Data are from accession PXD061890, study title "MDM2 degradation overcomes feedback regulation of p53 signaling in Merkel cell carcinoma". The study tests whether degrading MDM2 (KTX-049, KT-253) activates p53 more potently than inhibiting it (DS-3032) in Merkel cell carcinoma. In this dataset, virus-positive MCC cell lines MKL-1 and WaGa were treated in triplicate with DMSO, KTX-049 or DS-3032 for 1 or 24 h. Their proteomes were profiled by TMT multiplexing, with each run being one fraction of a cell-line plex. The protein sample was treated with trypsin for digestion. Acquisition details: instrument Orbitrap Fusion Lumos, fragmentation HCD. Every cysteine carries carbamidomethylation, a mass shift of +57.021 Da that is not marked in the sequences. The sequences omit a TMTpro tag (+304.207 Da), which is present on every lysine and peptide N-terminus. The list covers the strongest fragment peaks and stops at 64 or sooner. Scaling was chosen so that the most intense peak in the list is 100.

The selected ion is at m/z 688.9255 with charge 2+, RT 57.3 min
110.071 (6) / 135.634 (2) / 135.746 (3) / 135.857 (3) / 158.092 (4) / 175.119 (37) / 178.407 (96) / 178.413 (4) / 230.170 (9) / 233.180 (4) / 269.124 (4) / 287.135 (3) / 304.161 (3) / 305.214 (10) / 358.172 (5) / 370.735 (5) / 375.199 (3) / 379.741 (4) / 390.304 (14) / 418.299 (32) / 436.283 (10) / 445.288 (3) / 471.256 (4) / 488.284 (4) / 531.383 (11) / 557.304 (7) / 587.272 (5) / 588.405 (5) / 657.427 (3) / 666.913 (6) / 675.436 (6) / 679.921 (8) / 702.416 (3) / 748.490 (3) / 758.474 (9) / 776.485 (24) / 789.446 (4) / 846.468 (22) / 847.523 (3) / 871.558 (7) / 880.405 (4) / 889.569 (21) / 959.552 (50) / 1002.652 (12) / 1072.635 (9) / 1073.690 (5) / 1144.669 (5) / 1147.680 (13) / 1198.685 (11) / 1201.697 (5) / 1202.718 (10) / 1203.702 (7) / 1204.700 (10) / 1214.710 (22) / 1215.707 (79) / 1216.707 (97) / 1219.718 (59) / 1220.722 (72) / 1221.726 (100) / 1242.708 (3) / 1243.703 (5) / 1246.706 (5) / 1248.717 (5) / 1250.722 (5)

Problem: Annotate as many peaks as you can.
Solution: 175.119 is y1 | 304.161 is y2 | 375.199 is y3 | 488.284 is y4 | 702.416 is y6 | 789.446 is y7 | 846.468 is y8 | 959.552 is y9 | 418.299 is b1 | 531.383 is b2 | 588.405 is b3 | 675.436 is b4 | 776.485 is b5 | 889.569 is b6 | 1002.652 is b7 | 1073.690 is b8 | 158.092 is y1-NH3 | 287.135 is y2-NH3 | 358.172 is y3-NH3 | 471.256 is y4-NH3 | 657.427 is b4-H2O | 758.474 is b5-H2O | 871.558 is b6-H2O | 390.304 is a1 | 748.490 is a5 | 679.921 is p-H2O(2+) | 305.214 is tag ion

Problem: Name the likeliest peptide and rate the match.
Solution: ILGSTILAER
Assignment confidence: confident

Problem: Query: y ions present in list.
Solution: y1, y2, y3, y4, y6, y7, y8 and y9.